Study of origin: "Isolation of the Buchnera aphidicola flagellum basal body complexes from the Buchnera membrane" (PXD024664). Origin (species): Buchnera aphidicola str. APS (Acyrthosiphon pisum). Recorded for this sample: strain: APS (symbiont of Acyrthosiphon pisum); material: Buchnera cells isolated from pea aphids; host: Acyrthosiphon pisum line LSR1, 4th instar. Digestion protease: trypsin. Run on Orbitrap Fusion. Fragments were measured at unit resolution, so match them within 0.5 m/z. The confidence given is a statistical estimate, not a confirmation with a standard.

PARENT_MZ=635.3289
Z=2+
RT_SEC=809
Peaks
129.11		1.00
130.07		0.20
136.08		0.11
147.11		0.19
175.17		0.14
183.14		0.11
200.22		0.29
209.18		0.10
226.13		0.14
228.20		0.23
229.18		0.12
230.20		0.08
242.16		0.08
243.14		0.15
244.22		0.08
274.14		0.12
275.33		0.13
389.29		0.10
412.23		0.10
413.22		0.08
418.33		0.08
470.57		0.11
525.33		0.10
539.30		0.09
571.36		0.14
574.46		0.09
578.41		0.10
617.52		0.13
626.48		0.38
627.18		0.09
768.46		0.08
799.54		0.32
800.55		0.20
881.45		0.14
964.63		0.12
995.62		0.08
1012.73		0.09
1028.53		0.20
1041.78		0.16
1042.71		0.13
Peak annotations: 147.11 (y1), 539.30 (y5), 881.45 (y8), 1028.53 (y9), 571.36 (y10^2+), 242.16 (b2), 389.29 (b3), 129.11 (y1-H2O), 574.46 (a5), 626.48 (precursor-H2O^2+), 627.18 (precursor-NH3^2+)
Shortlist:
  KIFVNEGSTM[Oxidation]K, 0.99
Modified residues: oxidation on M10
Molecular formula: C55H92N14O18S
Precursor error: -0.2 ppm
Intensity explained: 39%
Cleavages seen: 5 of 10
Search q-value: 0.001
Observed mass: 1268.643 Da
Stretches of unproven order: V4-E6, G7-M10